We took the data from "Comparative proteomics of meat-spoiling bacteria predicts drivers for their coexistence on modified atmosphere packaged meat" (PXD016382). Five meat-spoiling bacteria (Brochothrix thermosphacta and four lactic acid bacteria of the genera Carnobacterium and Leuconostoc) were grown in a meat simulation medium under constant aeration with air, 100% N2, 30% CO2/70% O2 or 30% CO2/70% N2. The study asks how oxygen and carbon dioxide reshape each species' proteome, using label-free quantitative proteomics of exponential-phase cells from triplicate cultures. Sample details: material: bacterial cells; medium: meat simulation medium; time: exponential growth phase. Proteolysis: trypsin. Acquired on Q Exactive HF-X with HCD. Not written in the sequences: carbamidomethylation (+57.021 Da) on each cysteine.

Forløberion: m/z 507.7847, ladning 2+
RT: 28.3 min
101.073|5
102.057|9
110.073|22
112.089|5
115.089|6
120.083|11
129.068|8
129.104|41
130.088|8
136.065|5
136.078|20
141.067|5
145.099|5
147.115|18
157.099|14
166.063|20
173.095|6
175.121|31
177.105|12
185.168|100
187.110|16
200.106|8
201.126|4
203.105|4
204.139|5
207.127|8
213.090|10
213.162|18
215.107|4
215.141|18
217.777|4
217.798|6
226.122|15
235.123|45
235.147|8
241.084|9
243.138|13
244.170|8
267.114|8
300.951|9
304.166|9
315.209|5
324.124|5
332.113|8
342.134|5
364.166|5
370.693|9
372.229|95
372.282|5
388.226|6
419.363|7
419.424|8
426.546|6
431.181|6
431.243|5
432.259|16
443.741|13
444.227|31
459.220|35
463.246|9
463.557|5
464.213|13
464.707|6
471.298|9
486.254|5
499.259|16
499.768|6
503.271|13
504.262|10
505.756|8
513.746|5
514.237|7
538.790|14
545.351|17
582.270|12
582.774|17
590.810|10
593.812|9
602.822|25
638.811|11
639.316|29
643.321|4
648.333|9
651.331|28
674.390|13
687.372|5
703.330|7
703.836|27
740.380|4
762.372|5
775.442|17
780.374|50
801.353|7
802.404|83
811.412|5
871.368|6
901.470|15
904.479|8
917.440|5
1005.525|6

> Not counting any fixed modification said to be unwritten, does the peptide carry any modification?
Yes. To be listed: deamidation on N3.

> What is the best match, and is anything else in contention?
* IVN[Deamidated]SEVPQK (confidence 0.99)

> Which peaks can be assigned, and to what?
101.07 -> imm. Q; 102.06 -> imm. E; 129.10 -> y1-H2O; 130.09 -> y1-NH3; 147.12 -> y1; 185.17 -> a2; 213.16 -> b2; 332.11 -> N[Deamidated]SE internal; 372.23 -> y3; 431.18 -> VN[Deamidated]SE internal; 471.30 -> y4; 499.26 -> precursor-NH3++; 687.37 -> y6; 740.38 -> b7; 802.40 -> y7; 901.47 -> y8

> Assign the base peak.
The peak at m/z 185.168 belongs to a2, i.e. the first 2 residues (IV), charge 1+, minus CO.

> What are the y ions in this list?
y1, y3, y4, y6, y7 and y8.